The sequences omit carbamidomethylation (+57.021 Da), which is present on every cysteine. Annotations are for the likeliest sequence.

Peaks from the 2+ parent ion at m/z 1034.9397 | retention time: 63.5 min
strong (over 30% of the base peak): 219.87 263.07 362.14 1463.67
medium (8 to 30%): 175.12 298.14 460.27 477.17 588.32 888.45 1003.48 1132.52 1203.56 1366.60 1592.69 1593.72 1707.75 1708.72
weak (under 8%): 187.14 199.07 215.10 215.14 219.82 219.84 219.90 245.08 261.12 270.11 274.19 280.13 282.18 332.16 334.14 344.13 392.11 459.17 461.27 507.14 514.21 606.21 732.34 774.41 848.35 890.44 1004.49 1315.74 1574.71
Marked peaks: y1 175.12, b2-CH4SO 199.07, int DV 215.10, int DE 245.08, int PY 261.12, b2 263.07, y2 274.19, b3-CH4SO 298.14, int PYA 332.16, a3 334.14, b3-H2O 344.13, b3 362.14, int DVDE 459.17, y3 460.27, b4 477.17, y4 588.32, b5 606.21, y11 2+ 732.34, y5 774.41, y6 888.45, y7 1003.48, y8 1132.52, y9 1203.56, y10 1366.60, y11 1463.67, y12-H2O 1574.71, y12 1592.69, y13 1707.75
Match: M[+15.9949]DVDEPYAEDNWQWVR - 0.99
Explained intensity: 79%
Measured neutral mass: 2067.865 Da
Stretches of unproven order: M1-D2

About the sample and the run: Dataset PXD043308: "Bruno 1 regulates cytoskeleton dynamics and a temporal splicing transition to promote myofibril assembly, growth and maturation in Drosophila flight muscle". Taxon: Drosophila melanogaster. Sample details: material: flight muscle. Enzymatic digestion was performed using trypsin. Measured on Q Exactive HF (HCD).